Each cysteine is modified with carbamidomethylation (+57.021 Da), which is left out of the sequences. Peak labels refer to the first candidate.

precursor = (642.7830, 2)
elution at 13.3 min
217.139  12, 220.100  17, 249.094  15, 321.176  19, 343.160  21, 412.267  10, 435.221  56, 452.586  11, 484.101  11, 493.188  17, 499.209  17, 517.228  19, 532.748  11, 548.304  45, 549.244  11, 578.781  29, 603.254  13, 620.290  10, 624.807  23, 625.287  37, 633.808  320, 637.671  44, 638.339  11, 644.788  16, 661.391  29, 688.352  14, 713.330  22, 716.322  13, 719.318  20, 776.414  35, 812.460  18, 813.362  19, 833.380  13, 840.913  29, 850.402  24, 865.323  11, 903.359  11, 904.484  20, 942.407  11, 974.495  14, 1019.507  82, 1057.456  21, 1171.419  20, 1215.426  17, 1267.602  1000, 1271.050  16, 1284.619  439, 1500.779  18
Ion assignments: 813.362 [y7], 942.407 [y8], 343.160 [b3]
Shortlist:
1. LNDETEESYGK (prob. 0.60)
2. other (prob. 0.40)
Measured neutral mass: 1283.551 Da
Another precursor seems to contribute: QHNQDLINSSK/2 at m/z 642.32, with 321.176 [y3], 435.221 [y4], 548.304 [y5], 661.391 [y6], 776.414 [y7]

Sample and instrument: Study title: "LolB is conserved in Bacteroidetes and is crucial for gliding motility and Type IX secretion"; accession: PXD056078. The sample was obtained from Flavobacterium johnsoniae. The enzyme used for digestion was trypsin. Mass spectrometer used: timsTOF Pro.